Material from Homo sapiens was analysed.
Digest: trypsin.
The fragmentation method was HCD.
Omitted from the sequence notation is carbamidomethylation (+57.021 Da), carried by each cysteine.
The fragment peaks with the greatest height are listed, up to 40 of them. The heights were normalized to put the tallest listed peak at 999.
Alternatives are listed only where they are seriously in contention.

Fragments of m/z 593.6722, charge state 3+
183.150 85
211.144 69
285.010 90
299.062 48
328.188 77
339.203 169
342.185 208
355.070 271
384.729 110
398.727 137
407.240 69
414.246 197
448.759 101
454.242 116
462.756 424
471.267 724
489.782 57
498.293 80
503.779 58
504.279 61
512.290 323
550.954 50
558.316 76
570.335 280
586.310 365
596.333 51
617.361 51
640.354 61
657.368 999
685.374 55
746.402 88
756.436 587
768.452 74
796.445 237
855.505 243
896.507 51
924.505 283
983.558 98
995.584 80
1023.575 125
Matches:
#1 GGR[+14.0157]GPFPLQVVSVGGPAR[+14.0157] (0.75)
Fragment matches: 657.37: y(7); 471.27: y(5); 756.44: y(8); 462.76: b(9)++; 586.31: b(6); 512.29: b(10)++; 924.51: b(9); 570.34: y(6); 855.51: y(9); 796.45: b(8); 342.19: b(4); 414.25: y(4); 339.20: int(PLQ); 398.73: b(8)++; 1023.58: b(10); 454.24: y(5)-NH3; 983.56: y(10); 183.15: int(PL-CO); 995.58: a(10); 558.32: a(6); 768.45: a(8); 211.14: int(PL); 504.28: b(10)-NH3++ isotope; 503.78: b(10)-NH3++; 596.33: b(12)-H2O++; 896.51: a(9)